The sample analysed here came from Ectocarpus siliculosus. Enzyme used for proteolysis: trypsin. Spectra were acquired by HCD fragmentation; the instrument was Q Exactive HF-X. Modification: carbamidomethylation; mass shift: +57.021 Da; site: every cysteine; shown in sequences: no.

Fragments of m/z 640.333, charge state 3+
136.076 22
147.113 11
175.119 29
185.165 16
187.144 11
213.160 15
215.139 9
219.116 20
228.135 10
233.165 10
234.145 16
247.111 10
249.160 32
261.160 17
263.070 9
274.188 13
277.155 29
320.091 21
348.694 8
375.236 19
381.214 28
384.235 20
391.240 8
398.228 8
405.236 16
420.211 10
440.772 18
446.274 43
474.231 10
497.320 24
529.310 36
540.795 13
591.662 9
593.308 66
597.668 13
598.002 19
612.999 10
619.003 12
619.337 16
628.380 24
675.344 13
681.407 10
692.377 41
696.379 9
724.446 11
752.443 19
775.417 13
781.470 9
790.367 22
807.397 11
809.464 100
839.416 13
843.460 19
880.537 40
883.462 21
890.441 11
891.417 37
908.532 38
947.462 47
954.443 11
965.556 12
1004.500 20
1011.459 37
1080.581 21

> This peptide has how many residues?
The peptide is 18 residues long.

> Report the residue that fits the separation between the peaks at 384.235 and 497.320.
For a gap of 113.085, the match is leucine or isoleucine (L/I), with residue mass 113.084.

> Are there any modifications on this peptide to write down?
Yes, it has oxidation on M12 and oxidation on M14.

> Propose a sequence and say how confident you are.
LNRLPSAGVGDM(ox)VM(ox)ATVR (firm)

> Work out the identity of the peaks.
{"y1": 175.119, "internal M(ox)V-CO": 219.116, "b2": 228.135, "internal M(ox)V": 247.111, "internal DM(ox)": 263.070, "y2": 274.188, "internal GDM(ox)": 320.091, "y3": 375.236, "b3": 384.235, "b8^2": 405.236, "y7^2": 420.211, "y4": 446.274, "b4": 497.320, "y5-CH4SO": 529.310, "b11^2": 540.795, "y5": 593.308, "prec-CH4SO^3": 619.003, "prec-CH4SO^3 13C": 619.337, "y6-CH4SO": 628.380, "y6-NH3": 675.344, "b6": 681.407, "y6": 692.377, "a7": 724.446, "b7": 752.443, "y7-CH4SO": 775.417, "a8": 781.470, "b8": 809.464, "y7": 839.416, "a9": 880.537, "y8-CH4SO": 890.441, "b9": 908.532, "y9-CH4SO": 947.462, "y8": 954.443, "b10": 965.556, "y9": 1011.459, "b11": 1080.581}

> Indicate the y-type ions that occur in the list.
y1, y2, y3, y4, y5, y6, y7, y8 and y9.

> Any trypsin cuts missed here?
Missed sites: 1, after R3.

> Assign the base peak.
The signal at m/z 809.464 corresponds to b8, namely the first 8 residues (LNRLPSAG), charge 1+.

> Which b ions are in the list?
b2, b3, b4, b6, b7, b8, b9, b10 and b11.